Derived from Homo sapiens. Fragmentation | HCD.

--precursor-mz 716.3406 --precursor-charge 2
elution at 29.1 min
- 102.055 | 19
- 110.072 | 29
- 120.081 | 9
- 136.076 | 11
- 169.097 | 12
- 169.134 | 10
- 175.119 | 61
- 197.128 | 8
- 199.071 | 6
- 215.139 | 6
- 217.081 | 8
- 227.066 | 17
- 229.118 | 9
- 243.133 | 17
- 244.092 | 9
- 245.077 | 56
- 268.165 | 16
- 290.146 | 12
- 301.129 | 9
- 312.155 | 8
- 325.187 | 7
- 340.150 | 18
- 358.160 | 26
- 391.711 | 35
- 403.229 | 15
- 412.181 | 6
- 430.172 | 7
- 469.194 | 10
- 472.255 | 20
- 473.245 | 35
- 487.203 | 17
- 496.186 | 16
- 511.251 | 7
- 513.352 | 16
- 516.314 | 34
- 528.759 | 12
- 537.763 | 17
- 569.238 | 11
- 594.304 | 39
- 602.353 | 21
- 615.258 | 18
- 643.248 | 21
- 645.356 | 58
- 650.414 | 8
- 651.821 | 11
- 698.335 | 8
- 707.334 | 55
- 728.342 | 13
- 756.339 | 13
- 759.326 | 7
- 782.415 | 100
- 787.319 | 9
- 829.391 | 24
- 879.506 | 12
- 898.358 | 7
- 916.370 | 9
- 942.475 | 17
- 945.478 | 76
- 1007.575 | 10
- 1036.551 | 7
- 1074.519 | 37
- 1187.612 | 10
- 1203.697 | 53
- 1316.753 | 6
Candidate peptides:
1. EDLEYHELLDR, 99%
Modifications: none
Calculated monoisotopic mass: 1430.6678 Da
Matched intensity: 70%
Bonds covered: 10 of 10
Source protein: Oxysterol-binding protein 1 (OSBP, P22059)
Residues: 452-462
Organism: Homo sapiens
Observed mass: 1430.667 Da
Order not shown by the fragments: none
Annotation:
782.415	y6
945.478	y7
175.119	y1
645.356	y5
245.077	b2
707.334	prec-H2O^2+
594.304	y9^2+
1074.519	y8
473.245	y7^2+
391.711	y6^2+
516.314	y4
110.072	imm H
358.160	b3
102.055	a1
340.150	b3-H2O
243.133	int LE
487.203	b4
227.066	b2-H2O
537.763	y8^2+
403.229	y3
528.759	y8-H2O^2+
290.146	y2
136.076	imm Y
651.821	y10^2+
469.194	b4-H2O
1187.612	y9
787.319	b6
916.370	b7
301.129	int YH
229.118	int DL
217.081	a2
430.172	int EYH
759.326	a6
898.358	b7-H2O
215.139	int LE-CO